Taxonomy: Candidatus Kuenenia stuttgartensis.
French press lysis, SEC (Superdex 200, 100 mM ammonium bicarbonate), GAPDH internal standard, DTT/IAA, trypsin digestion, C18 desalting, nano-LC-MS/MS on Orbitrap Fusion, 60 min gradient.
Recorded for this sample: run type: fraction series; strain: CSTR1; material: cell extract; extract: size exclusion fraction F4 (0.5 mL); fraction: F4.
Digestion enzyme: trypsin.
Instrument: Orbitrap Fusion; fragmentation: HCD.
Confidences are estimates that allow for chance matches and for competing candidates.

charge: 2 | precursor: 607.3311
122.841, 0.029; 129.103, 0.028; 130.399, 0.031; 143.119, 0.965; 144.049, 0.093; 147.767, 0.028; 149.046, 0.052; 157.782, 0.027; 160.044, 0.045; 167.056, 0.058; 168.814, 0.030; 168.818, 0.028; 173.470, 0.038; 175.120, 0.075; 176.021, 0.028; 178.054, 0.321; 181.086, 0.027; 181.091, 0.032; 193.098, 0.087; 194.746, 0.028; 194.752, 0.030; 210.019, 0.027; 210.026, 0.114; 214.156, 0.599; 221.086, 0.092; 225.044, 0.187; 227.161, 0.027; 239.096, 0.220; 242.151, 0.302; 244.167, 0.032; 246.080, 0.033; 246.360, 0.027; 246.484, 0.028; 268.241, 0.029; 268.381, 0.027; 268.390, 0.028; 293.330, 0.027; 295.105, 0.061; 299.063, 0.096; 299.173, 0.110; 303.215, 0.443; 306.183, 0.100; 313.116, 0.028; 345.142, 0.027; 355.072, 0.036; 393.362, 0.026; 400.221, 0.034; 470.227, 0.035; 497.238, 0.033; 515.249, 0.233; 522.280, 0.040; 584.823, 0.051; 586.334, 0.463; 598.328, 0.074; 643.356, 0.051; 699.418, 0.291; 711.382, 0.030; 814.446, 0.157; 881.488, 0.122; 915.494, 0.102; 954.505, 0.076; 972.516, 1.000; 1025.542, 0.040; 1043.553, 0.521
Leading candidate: (+57.02)-IAGTDIPADKR
P(correct): 80%
Measured neutral mass: 1212.648 Da
Matched peaks: 143.119 is a(1); 175.120 is y(1); 214.156 is a(2); 242.151 is b(2); 299.173 is b(3); 303.215 is y(2); 345.142 is int(AGTD); 400.221 is b(4); 497.238 is b(5)-18; 515.249 is b(5); 522.280 is y(10)(2+); 586.334 is y(5); 598.328 is precursor-18(2+); 699.418 is y(6); 814.446 is y(7); 915.494 is y(8); 954.505 is y(9)-18; 972.516 is y(9); 1025.542 is y(10)-18; 1043.553 is y(10)